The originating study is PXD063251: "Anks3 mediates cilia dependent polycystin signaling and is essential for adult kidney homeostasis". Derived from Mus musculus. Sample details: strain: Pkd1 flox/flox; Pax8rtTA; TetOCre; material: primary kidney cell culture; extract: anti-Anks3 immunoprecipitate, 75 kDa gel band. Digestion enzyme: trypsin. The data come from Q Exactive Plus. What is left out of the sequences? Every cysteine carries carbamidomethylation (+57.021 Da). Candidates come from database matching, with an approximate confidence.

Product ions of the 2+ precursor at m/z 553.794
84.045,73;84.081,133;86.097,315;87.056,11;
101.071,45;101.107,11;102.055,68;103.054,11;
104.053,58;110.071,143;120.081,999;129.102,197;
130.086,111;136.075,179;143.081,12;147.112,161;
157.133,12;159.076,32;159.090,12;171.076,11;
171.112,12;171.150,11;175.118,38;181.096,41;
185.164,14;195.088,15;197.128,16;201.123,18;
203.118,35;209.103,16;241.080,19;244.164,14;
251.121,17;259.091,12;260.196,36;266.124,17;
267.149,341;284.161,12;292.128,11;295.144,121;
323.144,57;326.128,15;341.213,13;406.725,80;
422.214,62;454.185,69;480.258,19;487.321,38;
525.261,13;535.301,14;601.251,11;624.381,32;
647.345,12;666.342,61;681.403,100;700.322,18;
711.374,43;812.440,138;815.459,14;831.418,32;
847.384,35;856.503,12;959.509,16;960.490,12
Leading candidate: FFMGHQVLK - 99%
PTMs: none; Calculated mass: 1105.5743 Da; Bond coverage: 7 of 8; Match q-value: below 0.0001
What each peak is: 84.045 [Imm-Q-NH3] | 84.081 [Imm-K-NH3] | 86.097 [Imm-L/I] | 101.071 [Imm-Q] | 101.107 [Imm-K] | 104.053 [Imm-M] | 110.071 [Imm-H] | 120.081 [Imm-F] | 129.102 [y1-H2O] | 130.086 [y1-NH3] | 147.112 [y1] | 195.088 [int(GH)] | 244.164 [y4++] | 260.196 [y2] | 266.124 [int(HQ)] | 267.149 [a2] | 295.144 [b2] | 323.144 [int(GHQ)] | 326.128 [int(MGH)] | 406.725 [y7++] | 422.214 [int(GHQV)] | 454.185 [int(MGHQ)] | 480.258 [y8++] | 487.321 [y4] | 624.381 [y5] | 681.403 [y6] | 812.440 [y7] | 847.384 [b7] | 959.509 [y8]